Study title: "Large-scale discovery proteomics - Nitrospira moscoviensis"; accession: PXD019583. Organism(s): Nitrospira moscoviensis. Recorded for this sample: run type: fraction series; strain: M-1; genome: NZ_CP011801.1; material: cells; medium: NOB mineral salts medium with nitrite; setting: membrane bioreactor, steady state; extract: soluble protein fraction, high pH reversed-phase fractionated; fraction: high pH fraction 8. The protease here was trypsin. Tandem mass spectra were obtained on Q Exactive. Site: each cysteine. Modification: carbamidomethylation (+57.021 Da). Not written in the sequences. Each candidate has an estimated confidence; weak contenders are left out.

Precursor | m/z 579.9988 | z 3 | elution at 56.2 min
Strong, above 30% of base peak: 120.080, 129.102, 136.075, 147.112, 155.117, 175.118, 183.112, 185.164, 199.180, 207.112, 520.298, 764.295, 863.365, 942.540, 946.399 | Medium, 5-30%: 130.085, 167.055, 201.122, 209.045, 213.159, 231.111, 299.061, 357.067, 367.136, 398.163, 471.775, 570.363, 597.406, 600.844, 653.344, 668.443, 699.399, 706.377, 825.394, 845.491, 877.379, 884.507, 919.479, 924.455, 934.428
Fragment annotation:
147.112: y1 +K
570.363: y6
845.491: y9 +GFA
942.540: y10 +P
471.775: y10^2
520.298: y11^2 +P
699.399: b7
129.102: y1-18
130.085: y1-17
653.344: b14-17^2
120.080: immonium F
Putative IDs:
* VKELTGAPPGFAGPVGLK, strong
Calculated monoisotopic mass: 1736.9825 Da
Error: -4.6 ppm
Bonds covered: 5 of 17
Source protein: Proline--tRNA ligase (proS, A0A0K2GAC6)
Residues: 322-339
Measured neutral mass: 1736.975 Da
Order not fixed by the main ion series: V1-A7, G10-A12, G13-L17